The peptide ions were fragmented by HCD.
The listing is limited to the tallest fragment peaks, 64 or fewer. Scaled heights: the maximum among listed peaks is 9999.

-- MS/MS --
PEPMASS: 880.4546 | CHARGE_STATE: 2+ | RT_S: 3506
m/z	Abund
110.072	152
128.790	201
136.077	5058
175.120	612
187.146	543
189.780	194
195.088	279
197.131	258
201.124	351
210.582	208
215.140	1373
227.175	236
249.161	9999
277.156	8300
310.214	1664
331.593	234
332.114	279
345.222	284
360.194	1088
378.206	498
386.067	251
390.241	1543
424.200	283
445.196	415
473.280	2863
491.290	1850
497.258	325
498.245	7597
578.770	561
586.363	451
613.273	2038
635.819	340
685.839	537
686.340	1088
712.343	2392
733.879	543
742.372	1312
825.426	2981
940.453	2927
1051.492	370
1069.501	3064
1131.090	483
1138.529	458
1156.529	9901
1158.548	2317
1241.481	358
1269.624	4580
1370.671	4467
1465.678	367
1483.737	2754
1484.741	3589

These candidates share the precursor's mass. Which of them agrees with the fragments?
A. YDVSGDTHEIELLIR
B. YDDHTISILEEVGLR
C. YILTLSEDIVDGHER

(C)
Matched ions (b and y): 1 for A, 2 for B and 17 for C.

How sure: confident
Identified fragments: [(249.161, "a2"), (1156.529, "y10"), (277.156, "b2"), (498.245, "y4"), (136.077, "imm. Y"), (1269.624, "y11"), (1370.671, "y12"), (1484.741, "y13 iso1"), (1069.501, "y9"), (825.426, "y7"), (940.453, "y8"), (473.280, "b4-18"), (1483.737, "y13"), (712.343, "y6"), (613.273, "y5"), (491.290, "b4"), (390.241, "b3"), (215.140, "LT internal"), (742.372, "y13^2+"), (175.120, "y1"), (578.770, "y10^2+"), (187.146, "LT-28 internal"), (685.839, "y12^2+"), (1138.529, "y10-18"), (586.363, "b5-18"), (445.196, "LSED internal"), (1051.492, "y9-18"), (201.124, "LS internal"), (424.200, "y3-17"), (195.088, "GH internal"), (332.114, "SED internal"), (197.131, "LT-18 internal"), (227.175, "IL internal"), (110.072, "imm. H")]